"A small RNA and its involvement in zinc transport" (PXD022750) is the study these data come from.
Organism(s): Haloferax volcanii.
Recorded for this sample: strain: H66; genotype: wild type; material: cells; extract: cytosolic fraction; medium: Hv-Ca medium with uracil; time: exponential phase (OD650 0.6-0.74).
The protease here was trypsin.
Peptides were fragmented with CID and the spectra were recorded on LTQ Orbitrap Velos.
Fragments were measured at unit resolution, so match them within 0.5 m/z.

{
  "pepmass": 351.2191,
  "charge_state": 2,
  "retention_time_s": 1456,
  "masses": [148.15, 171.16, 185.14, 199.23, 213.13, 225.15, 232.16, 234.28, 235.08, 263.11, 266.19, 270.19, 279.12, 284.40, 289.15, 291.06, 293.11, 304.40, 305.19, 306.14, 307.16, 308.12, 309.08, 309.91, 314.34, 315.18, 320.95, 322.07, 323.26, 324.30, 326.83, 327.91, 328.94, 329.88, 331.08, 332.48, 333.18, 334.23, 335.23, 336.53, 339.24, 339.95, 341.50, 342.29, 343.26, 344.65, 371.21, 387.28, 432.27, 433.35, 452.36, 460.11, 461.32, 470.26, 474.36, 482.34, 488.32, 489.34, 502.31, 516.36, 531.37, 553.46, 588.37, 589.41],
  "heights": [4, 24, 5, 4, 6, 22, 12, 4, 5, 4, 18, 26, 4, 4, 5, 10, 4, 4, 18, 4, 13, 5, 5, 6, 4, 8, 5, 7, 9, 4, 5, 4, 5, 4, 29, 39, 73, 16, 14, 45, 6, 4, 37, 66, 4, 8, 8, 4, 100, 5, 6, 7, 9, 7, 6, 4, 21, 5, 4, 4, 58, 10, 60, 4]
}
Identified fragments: {"b2": 171.16, "y2": 232.16, "y5++": 266.19, "b3": 270.19, "y3": 331.08, "prec-H2O++": 342.29, "b4": 371.21, "y4": 432.27, "y4 isotope": 433.35, "b5-H2O": 452.36, "b5": 470.26, "y5": 531.37, "y6": 588.37, "y6 isotope": 589.41}
Sequence: IGVTVGR, probability 99%
PTMs: none
Formula: C30H56N10O9
Cleavages seen: 5 of 6
Protein match: Acyltransferase (JK351_09800, A0A8T5C0X3)
Position in protein: 69-75
Organism: Haloferax volcanii
Residues whose order the peaks leave open: G6-R7